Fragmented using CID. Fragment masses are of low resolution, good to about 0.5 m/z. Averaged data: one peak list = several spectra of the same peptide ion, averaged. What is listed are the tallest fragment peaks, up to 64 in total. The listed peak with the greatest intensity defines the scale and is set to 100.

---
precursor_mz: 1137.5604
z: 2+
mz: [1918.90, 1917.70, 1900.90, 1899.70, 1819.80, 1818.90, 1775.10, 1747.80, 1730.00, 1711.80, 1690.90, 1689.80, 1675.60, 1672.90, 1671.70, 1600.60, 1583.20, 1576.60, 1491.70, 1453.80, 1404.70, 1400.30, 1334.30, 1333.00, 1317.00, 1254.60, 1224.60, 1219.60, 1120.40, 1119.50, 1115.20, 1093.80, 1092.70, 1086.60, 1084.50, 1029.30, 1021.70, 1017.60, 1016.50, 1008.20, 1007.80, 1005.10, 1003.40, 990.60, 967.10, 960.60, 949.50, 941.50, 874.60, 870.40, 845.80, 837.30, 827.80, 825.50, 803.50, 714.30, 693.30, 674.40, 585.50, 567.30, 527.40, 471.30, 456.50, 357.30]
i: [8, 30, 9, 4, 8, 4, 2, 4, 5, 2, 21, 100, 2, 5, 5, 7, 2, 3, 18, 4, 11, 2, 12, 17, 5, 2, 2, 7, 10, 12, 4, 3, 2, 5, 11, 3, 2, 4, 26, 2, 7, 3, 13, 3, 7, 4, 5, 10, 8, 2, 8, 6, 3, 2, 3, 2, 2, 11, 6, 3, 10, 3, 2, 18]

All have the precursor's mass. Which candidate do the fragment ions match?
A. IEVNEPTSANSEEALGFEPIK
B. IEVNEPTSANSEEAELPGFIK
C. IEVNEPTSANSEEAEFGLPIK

Chosen: C (IEVNEPTSANSEEAEFGLPIK). Matches among the b and y ions: 18 for A, 18 for B and 22 for C.

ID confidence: 0.99
Ion assignments: y(3) at 357.30, y(5) at 527.40, b(5)-H2O at 567.30, b(5) at 585.50, y(6) at 674.40, y(7) at 803.50, y(16)^2 at 845.80, b(8) at 870.40, y(8) at 874.60, b(9) at 941.50, y(18)^2 at 967.10, y(9) at 1003.40, y(19)^2 at 1016.50, y(11) at 1219.60, b(12)-NH3 at 1254.60, y(13) at 1404.70, b(14)-H2O at 1453.80, y(14) at 1491.70, b(15) at 1600.60, y(16)-H2O at 1671.70, y(16) at 1689.80, y(16)+i at 1690.90, b(16) at 1747.80, y(17) at 1818.90, b(18)-H2O at 1899.70, b(18)-NH3 at 1900.90, b(18) at 1917.70